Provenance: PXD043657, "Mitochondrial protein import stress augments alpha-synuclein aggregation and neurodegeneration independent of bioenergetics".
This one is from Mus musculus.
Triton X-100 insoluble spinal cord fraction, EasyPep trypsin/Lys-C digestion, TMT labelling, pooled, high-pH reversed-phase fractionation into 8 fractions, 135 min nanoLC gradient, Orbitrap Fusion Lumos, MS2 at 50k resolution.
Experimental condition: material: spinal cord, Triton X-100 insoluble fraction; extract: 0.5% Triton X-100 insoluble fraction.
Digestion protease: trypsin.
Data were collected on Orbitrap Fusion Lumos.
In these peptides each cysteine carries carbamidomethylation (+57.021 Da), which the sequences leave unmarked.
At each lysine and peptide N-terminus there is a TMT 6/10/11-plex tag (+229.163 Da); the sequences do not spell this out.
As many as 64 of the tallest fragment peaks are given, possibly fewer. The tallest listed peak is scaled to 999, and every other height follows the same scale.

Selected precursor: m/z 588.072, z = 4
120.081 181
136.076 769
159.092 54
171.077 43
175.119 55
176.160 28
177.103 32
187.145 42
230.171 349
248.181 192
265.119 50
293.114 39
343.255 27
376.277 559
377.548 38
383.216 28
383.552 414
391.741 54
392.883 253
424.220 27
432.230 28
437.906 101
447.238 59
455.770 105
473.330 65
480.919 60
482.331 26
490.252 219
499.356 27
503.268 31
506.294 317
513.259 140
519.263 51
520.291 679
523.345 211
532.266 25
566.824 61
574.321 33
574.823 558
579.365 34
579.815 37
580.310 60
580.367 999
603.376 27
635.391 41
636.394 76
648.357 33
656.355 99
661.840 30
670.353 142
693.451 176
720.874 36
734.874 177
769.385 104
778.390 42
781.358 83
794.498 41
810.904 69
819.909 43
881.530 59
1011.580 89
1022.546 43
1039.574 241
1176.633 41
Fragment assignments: 120.081 is Imm-F, 136.076 is Imm-Y, 230.171 is intact tag, 265.119 is internal-YE-CO, 293.114 is internal-YE, 343.255 is b1, 376.277 is y1, 391.741 is b5^2, 392.883 is b8^3, 447.238 is b9^3, 455.770 is b6^2, 482.331 is b2-NH3, 490.252 is b10^3, 499.356 is b2, 519.263 is b11^3, 520.291 is b7^2, 523.345 is y2, 579.815 is b8-H2O^2, 580.310 is b8-NH3^2, 580.367 is y3, 661.840 is b9-NH3^2, 670.353 is b9^2, 693.451 is y4, 734.874 is b10^2, 769.385 is b11-H2O^2, 778.390 is b11^2, 794.498 is y5, 819.909 is b12-H2O^2, 881.530 is y6, 1011.580 is a7, 1022.546 is b7-NH3, 1039.574 is b7, 1176.633 is b8
Likeliest peptide: IRPGEQEHYESTIGFK 99%
Molecular formula: C100[13C]8H167N25[15N]2O31; Theoretical neutral mass: 2348.2530 Da; Matched intensity: 68%; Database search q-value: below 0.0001; Protein: Protein 4.1 (Epb41, P48193); Species: Mus musculus; Residues whose order the peaks leave open: P3-E5